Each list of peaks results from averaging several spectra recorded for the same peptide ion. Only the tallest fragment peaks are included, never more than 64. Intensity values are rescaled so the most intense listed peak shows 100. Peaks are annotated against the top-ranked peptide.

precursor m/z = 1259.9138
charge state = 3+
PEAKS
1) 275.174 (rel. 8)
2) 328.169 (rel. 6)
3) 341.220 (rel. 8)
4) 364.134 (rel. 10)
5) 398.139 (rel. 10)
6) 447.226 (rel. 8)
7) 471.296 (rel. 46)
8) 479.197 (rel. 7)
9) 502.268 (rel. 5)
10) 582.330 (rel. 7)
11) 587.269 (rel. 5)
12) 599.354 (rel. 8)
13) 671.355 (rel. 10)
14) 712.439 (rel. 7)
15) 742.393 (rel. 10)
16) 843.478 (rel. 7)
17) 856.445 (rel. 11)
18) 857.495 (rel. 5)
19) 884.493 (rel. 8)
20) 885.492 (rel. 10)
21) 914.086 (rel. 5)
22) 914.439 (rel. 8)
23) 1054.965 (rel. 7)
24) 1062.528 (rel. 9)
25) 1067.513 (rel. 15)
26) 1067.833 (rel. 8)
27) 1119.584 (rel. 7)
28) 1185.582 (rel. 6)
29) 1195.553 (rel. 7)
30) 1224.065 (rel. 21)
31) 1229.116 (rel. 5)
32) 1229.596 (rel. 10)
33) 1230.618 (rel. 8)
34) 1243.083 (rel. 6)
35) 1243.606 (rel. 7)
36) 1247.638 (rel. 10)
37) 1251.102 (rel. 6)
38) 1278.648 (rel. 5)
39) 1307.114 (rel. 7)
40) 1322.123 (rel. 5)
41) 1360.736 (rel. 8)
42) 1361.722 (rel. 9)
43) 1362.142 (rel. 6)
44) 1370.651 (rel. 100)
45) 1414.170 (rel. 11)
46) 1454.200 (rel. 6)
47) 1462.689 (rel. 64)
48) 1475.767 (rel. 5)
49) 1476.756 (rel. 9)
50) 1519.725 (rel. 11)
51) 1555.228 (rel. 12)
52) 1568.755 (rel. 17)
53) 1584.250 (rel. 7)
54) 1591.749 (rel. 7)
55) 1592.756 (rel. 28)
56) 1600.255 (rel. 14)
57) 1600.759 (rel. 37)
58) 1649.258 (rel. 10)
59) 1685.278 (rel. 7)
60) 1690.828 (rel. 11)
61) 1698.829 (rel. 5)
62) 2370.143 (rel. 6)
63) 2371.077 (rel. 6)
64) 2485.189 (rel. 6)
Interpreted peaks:
ion	m/z
y3	275.17
y5	471.30
y6	599.35
y7	712.44
y8	843.48
y10	1119.58
y11	1247.64
y12	1360.74
y13	1475.77
y22	2370.14
y22^2	1185.58
y23	2485.19
y23^2	1243.08
y29^2	1600.76
y31^2	1698.83
b4	479.20
y6-NH3	582.33
y11-NH3	1230.62
y29-CH4SO^2	1568.76
y29-H2O^2	1591.75
b3-H2O	364.13
internal-MPV	328.17
internal-NII	341.22
y12 M+1	1361.72
y13 M+1	1476.76
Sequences that fit: {"YSMPVPM[+15.9949]MNIIN[+0.9840]GGEHADNN[+0.9840]VDIQEFMIQPVGAK": "40%", "YSMPVPM[+15.9949]MNIIN[+0.9840]GGEHADN[+0.9840]NVDIQEFMIQPVGAK": "40%"}
These differ only in where the modification sits.
Protein: Enolase (eno, P0A6P9)
Location: 144-177

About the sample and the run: In terms of species, the sample is from Escherichia coli. The data were collected using HCD fragmentation.